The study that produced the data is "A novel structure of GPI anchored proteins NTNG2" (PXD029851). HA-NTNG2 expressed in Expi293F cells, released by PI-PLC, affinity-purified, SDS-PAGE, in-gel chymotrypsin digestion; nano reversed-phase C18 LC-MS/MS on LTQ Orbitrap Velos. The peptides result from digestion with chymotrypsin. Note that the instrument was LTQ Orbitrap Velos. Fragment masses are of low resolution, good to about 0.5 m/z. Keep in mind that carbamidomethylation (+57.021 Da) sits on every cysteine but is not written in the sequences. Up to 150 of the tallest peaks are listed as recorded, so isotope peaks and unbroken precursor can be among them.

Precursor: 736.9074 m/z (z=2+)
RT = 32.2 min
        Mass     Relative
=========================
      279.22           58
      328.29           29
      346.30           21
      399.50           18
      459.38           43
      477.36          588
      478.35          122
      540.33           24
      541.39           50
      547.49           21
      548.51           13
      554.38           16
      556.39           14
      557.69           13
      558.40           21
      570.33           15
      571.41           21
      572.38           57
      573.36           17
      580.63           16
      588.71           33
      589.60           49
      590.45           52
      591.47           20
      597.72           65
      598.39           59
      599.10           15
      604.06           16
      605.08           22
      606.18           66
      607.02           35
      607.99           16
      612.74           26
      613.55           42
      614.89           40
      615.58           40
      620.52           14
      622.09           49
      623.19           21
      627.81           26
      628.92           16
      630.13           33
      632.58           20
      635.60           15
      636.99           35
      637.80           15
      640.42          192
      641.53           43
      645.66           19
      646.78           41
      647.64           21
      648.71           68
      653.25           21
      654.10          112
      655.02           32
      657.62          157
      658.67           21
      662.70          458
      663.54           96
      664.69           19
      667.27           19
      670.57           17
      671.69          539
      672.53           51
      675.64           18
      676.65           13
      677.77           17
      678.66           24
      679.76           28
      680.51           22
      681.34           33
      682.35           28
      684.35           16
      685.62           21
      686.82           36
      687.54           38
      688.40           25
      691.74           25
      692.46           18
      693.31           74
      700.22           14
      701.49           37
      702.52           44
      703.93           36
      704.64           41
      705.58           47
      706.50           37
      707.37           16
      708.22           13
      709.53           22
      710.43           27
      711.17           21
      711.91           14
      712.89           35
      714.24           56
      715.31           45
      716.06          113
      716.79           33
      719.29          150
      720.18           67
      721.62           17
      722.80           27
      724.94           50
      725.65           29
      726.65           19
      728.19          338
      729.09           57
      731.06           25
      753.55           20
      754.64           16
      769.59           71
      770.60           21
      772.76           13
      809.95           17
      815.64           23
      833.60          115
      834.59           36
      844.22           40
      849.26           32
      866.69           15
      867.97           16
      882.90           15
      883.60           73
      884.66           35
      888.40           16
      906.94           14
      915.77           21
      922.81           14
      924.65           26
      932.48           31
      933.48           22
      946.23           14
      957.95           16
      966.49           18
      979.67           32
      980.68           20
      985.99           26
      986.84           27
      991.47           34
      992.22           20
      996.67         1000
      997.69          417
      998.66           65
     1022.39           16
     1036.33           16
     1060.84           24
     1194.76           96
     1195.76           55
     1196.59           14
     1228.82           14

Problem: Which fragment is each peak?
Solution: 279.22 [y2], 477.36 [y4], 590.45 [y5], 833.60 [y7], 541.39 [b5], 640.42 [b6], 769.59 [b7], 883.60 [b8], 996.67 [b9], 1194.76 [b11], 459.38 [y4-H2O], 979.67 [b9-NH3], 671.69 [b12++ or y12-H2O++], 728.19 [parent-H2O++], 478.35 [y4 M+1], 591.47 [y5 M+1], 641.53 [b6 M+1], 770.60 [b7 M+1], 834.59 [y7 M+1], 884.66 [b8 M+1], 980.68 [b9-NH3 M+1], 997.69 [b9 M+1], 1195.76 [b11 M+1]

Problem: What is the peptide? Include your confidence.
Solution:
* LERAAVENLPTFL, 0.99

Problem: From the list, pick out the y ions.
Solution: y2, y4, y5 and y7.